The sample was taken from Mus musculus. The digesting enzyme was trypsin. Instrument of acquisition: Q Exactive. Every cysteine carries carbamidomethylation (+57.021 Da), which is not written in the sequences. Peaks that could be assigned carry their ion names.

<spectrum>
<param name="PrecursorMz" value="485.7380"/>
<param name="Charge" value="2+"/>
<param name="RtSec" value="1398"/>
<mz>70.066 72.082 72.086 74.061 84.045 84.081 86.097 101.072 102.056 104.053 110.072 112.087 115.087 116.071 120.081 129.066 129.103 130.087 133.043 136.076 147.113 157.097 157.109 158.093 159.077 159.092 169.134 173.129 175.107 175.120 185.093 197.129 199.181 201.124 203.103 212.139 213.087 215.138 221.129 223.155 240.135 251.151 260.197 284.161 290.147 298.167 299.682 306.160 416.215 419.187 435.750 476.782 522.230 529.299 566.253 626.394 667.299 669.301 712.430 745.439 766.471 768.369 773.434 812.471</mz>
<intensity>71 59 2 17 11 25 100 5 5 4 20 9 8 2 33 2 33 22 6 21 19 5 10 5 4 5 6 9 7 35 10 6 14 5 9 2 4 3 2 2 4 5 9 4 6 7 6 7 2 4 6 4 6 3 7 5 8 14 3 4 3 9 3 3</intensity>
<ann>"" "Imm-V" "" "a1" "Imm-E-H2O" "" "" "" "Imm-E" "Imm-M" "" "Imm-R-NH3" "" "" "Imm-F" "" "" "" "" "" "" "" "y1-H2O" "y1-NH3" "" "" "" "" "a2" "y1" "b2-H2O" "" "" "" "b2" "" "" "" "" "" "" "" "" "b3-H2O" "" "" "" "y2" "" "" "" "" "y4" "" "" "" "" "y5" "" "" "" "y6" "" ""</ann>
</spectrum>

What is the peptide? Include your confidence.
  TTVFSEMR (prob. 99%)

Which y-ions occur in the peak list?
y1, y2, y4, y5 and y6.

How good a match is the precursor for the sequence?
From the calculated m/z, 485.7368, an error of +2.6 ppm follows.